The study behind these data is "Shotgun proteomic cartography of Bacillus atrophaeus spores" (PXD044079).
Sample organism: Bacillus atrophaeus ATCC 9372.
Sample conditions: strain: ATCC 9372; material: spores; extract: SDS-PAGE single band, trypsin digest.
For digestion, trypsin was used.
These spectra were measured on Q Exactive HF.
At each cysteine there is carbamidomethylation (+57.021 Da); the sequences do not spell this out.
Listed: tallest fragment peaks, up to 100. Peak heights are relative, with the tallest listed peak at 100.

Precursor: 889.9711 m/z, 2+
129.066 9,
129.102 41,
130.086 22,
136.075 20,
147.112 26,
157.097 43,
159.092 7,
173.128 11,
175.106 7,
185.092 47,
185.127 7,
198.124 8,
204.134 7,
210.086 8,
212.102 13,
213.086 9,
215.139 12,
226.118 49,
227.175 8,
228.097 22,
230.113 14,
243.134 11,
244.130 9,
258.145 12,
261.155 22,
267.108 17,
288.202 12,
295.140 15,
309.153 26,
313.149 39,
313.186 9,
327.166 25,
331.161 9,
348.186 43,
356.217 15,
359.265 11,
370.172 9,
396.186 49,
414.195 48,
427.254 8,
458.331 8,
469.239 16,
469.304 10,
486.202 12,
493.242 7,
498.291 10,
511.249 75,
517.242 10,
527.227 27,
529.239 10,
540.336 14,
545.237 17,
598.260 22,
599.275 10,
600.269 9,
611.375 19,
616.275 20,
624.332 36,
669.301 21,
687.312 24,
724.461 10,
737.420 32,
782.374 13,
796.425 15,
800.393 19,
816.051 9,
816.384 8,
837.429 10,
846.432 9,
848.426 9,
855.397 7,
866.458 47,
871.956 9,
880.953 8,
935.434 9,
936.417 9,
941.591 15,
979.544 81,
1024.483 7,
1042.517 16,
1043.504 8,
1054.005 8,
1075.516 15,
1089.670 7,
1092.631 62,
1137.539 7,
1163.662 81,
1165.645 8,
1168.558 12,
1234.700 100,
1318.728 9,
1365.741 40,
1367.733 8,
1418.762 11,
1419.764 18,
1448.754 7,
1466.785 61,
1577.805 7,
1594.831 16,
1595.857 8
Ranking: {"SPQTMAAIIELLYSNK": "confident"}
Modifications: none; Precursor mass error: -0.4 ppm; Matched intensity: 74%; Bond coverage: 14 of 15; Source protein: Enoyl-CoA hydratase (BATR1942_12030, A0ABM5LZS2); Position in protein: 201-216; Organism: Bacillus atrophaeus; Measured neutral mass: 1777.928 Da
Assigned peaks:
129.102	y1-H2O
130.086	y1-NH3
136.075	Imm-Y
147.112	y1
157.097	a2
185.092	b2
185.127	AI internal
198.124	PQ-CO internal
212.102	QT-H2O internal
215.139	IE-CO internal
226.118	PQ internal
227.175	II internal
230.113	QT internal
243.134	IE internal
244.130	y2-NH3
261.155	y2
295.140	b3-H2O
309.153	PQT-H2O internal
313.149	b3
327.166	PQT internal
331.161	y3-NH3
348.186	y3
356.217	IIE internal
396.186	b4-H2O
414.195	b4
427.254	AIIE internal
469.304	IIEL internal
493.242	y4-H2O
511.249	y4
517.242	a5
527.227	b5-H2O
529.239	PQTMA internal
545.237	b5
598.260	b6-H2O
616.275	b6
624.332	y5
669.301	b7-H2O
687.312	b7
737.420	y6
800.393	b8
866.458	y7
979.544	y8
1042.517	b10
1092.631	y9
1163.662	y10
1234.700	y11
1365.741	y12
1466.785	y13
1577.805	y14-NH3
1594.831	y14